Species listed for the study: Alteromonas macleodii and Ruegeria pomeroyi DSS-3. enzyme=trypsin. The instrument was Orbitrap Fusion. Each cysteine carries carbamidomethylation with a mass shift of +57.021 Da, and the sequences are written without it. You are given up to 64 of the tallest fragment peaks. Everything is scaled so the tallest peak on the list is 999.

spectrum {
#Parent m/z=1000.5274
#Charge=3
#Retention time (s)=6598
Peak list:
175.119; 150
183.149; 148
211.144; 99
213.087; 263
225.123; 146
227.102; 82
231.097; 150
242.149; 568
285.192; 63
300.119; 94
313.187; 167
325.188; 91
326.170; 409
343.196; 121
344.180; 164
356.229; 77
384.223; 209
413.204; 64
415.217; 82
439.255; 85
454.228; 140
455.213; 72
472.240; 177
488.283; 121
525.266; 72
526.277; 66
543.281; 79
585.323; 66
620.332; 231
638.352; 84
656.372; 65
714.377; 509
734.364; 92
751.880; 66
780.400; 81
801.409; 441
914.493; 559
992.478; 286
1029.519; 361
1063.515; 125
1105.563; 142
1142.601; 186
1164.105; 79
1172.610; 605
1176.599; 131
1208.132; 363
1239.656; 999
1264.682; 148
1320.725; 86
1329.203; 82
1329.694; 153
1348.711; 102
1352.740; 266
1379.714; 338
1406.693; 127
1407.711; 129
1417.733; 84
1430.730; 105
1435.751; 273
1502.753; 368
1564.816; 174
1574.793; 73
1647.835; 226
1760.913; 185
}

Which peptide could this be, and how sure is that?
LQTEIAPPRENVSPDLPLDLSPEIAER, 99%

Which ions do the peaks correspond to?
175.12 (y1+), 488.28 (y4+), 714.38 (y6+), 801.41 (y7+), 914.49 (y8+), 1029.52 (y9+), 1142.60 (y10+), 1239.66 (y11+), 620.33 (y11++), 1352.74 (y12+), 1564.82 (y14+), 1172.61 (y21++), 1208.13 (y22++), 1379.71 (y25++), 242.15 (b2+), 343.20 (b3+), 472.24 (b4+), 585.32 (b5+), 1348.71 (b12+), 1435.75 (b13+), 1647.84 (b15+), 1760.91 (b16+), 1164.11 (y21-NH3++), 225.12 (b2-NH3+), 325.19 (b3-H2O+), 326.17 (b3-NH3+), 454.23 (b4-H2O+), 455.21 (b4-NH3+), 638.35 (b6-H2O+), 1417.73 (b13-H2O+), 1320.73 (a12+), 183.15 (int. LP-CO), 211.14 (int. LP), 213.09 (int. PD), 227.10 (int. PE), 231.10 (int. TE), 300.12 (int. SPD), 344.18 (int. TEI), 413.20 (int. SPDL), 415.22 (int. TEIA), 439.26 (int. DLPL)